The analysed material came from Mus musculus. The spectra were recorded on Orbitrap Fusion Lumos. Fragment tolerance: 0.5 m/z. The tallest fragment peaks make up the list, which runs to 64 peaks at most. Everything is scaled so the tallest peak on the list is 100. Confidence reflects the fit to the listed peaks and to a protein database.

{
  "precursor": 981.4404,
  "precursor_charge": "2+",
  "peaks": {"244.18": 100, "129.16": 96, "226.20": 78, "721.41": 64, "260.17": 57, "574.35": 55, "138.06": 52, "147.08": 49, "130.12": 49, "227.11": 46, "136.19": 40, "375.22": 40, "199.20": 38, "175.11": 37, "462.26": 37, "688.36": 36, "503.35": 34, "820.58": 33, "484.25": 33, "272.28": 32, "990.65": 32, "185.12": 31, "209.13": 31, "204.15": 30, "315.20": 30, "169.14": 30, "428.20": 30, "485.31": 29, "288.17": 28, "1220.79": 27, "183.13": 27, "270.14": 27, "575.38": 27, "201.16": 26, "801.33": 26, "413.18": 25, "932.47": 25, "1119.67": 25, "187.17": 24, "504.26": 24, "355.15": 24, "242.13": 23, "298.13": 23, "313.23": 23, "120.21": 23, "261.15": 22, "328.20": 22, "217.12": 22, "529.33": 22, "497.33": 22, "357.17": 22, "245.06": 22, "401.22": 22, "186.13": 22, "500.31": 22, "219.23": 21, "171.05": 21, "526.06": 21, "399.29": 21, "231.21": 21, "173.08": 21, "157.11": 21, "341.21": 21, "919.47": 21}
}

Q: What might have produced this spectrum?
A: DKS[Phospho]DSETEGLVFAQDLK
Assignment confidence: 90%
Other candidates: DKSDS[Phospho]ETEGLVFAQDLK, probability 5%
Too few site-determining ions to place the modification firmly.

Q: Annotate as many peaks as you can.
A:
- 120.21: imm. F
- 129.16: y1-H2O
- 147.08: y1
- 226.20: b2-H2O
- 242.13: y2-H2O
- 244.18: b2
- 260.17: y2
- 313.23: b3-H3PO4
- 357.17: y3-H2O
- 375.22: y3
- 428.20: b4-H3PO4
- 503.35: y4
- 526.06: b4
- 574.35: y5
- 575.38: y5 isotope
- 721.41: y6
- 820.58: y7
- 932.47: parent-H3PO4 2+
- 990.65: y9
- 1119.67: y10
- 1220.79: y11